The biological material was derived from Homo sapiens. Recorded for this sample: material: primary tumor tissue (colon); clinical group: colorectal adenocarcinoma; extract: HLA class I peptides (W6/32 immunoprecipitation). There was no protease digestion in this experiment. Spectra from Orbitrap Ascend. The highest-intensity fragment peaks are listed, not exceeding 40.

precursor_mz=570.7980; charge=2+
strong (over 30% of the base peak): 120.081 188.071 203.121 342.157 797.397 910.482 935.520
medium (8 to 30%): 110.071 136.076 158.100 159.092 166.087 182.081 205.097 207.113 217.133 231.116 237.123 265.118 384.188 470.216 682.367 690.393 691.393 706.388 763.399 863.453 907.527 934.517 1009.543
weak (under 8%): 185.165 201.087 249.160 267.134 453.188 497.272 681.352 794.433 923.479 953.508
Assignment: MVLDIVQHW, probability 0.99
Modified residues: none | Chemical formula: C53H81N13O13S | Theoretical neutral mass: 1139.5798 Da | Precursor mass error: +1.5 ppm | Intensity explained: 46% | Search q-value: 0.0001
Fragment matches:
y1	205.097
y2	342.157
y3	470.216
y5	682.367
y6	797.397
y7	910.482
y8	1009.543
b2	231.116
y3-NH3	453.188
a2	203.121
Imm-H	110.071
Imm-W	159.092